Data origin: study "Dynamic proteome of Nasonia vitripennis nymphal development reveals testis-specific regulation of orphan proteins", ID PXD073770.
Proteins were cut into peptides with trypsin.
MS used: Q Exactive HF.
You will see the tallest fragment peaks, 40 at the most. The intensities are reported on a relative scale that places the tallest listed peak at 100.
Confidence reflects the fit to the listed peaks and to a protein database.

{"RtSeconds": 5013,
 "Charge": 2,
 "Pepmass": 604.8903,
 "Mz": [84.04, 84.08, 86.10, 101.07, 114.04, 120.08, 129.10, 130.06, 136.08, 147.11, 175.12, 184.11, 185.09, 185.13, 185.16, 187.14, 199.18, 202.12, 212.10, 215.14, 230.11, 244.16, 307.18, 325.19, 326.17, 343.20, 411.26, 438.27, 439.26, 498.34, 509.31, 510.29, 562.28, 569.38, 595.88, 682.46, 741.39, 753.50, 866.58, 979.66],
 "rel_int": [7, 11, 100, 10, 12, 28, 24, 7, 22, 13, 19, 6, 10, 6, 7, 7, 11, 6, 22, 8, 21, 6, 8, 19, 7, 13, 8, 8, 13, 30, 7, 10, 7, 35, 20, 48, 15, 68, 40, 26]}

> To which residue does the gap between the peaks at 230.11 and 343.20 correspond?
gap=113.09; residue=leucine or isoleucine (L/I); residue mass=113.08

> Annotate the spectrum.
86.10 (imm L/I), 753.50 (y7), 682.46 (y6), 866.58 (y8), 569.38 (y5), 498.34 (y4), 979.66 (y9), 212.10 (b2-H2O), 230.11 (b2), 595.88 (prec-H2O++), 175.12 (y1), 325.19 (b3-H2O), 439.26 (b4-NH3), 343.20 (b3), 101.07 (a1), 510.29 (b5-NH3), 438.27 (b4-H2O), 215.14 (int(TL)), 84.04 (imm Q-NH3), 509.31 (b5-H2O), 326.17 (b3-NH3), 187.14 (int(TL-CO)), 185.13 (int(LA)), 202.12 (a2)

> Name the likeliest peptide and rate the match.
QTLLALAPLLR
Match probability: 99%